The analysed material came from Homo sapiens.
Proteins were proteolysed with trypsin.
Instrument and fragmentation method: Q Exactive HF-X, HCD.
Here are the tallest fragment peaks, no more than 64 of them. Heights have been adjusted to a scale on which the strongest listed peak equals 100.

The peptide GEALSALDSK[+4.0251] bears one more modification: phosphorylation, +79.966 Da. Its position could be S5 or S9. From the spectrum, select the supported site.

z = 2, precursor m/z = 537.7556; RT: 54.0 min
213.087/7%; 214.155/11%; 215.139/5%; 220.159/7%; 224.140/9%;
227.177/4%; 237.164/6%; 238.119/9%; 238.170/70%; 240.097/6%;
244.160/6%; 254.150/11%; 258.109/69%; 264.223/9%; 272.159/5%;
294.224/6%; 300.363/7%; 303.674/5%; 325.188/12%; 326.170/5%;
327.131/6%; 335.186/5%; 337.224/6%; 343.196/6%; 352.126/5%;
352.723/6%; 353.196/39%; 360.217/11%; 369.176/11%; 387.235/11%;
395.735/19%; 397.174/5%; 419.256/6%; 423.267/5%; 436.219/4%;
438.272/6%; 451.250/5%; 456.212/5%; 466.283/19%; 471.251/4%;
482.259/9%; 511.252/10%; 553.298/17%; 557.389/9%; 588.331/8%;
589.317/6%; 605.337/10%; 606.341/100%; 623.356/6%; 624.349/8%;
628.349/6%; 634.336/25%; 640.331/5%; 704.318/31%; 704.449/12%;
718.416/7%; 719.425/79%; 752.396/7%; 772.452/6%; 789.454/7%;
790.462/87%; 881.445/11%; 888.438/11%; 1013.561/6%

What is seen for y2 at 238.170, y3 at 353.196 and y4 at 466.283 fits S5 and does not fit S9. The modification sits at S5, so the peptide is GEALS[+79.9663]ALDSK[+4.0251].

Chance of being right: 0.99
Ion assignments: y6-98 at 606.34, y8-98 at 790.46, y7-98 at 719.43, y2 at 238.17, b3 at 258.11, y3 at 353.20, y6 at 704.32, y4 at 466.28, y8-98(2+) at 395.74, y8 at 888.44, y7-98(2+) at 360.22, b6-98 at 511.25, y2-18 at 220.16, b3-18 at 240.10, y3-18 at 335.19, y6-98(2+) at 303.67, internal ALS[+79.9663] at 352.13